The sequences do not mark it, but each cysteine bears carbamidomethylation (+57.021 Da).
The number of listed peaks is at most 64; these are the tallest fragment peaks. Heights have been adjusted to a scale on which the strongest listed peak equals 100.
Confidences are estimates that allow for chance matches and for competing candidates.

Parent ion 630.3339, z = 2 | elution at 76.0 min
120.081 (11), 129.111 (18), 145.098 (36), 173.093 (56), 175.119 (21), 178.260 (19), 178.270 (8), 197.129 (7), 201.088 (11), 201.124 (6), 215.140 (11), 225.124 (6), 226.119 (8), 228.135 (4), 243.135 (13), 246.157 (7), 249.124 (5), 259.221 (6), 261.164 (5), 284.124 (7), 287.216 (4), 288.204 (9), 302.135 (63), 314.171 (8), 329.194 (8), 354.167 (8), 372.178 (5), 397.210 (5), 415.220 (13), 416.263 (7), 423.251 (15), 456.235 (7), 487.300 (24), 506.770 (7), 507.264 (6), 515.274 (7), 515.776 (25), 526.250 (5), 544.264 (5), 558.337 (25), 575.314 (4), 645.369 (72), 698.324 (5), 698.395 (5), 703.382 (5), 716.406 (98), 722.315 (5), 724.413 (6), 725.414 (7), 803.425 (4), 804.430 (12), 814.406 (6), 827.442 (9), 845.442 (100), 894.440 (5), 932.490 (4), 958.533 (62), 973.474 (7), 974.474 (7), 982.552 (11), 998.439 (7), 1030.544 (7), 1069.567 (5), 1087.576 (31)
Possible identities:
1) TAELEASAAQLR [0.99]
PTMs: none; Elemental formula: C52H90N16O20; Monoisotopic mass: 1258.6517 Da; Explained intensity: 72%; From protein: histidine kinase (RHE_PF00264, Q2JZ32); Location: 146-157
Assignments: 145.098: a2; 173.093: b2; 175.119: y1; 201.088: int(AE); 215.140: int(EL-CO); 225.124: int(EL-H2O); 243.135: int(EL); 284.124: b3-H2O; 288.204: y2; 302.135: b3; 314.171: int(AEL); 354.167: int(ELE-H2O); 372.178: int(ELE); 397.210: b4-H2O; 415.220: b4; 416.263: y3; 487.300: y4; 526.250: b5-H2O; 544.264: b5; 558.337: y5; 645.369: y6; 698.395: y7-H2O; 716.406: y7; 827.442: y8-H2O; 845.442: y8; 958.533: y9; 1069.567: y10-H2O; 1087.576: y10

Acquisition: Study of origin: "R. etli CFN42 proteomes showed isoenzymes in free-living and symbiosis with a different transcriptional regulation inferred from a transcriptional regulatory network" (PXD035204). Organism: Rhizobium etli CFN 42. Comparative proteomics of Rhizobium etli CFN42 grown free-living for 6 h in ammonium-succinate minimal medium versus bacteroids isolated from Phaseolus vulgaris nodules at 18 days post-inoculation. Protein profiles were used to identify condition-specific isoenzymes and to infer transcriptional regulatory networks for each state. Experimental condition: strain: CFN42; material: free-living cells; setting: free-living culture; time: 6 h growth; medium: minimal medium with ammonium chloride and succinate. For digestion, trypsin was used. Fragmentation: HCD; instrument: LTQ.